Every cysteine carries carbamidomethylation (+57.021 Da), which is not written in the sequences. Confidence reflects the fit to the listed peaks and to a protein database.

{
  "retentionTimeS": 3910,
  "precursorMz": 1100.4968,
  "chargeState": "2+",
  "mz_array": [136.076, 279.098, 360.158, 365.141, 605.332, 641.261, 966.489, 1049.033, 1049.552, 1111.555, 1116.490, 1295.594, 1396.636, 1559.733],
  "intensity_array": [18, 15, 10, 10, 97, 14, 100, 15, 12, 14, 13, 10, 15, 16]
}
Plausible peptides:
  YDSQFYTDDVPTYPFDVK [90%]
Modifications: none
Error: +4.8 ppm
Intensity explained: 82%
Bonds covered: 6 of 17
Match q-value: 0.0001
Protein: Peptide peptide ABC transporter, periplasmic peptide-binding protein (BruAb2_0446, Q578R4)
Protein positions: 337-354
Observed mass: 2198.979 Da
Assignments: 605.332 -> y5, 966.489 -> y8, 1295.594 -> y11, 1396.636 -> y12, 1559.733 -> y13, 279.098 -> b2, 641.261 -> b5, 360.158 -> internal-PFD, 136.076 -> imm(Y)

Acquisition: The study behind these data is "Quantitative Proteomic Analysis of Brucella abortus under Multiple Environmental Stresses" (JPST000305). Taxonomy: Brucella abortus. Digest: trypsin. Instrument: Q Exactive.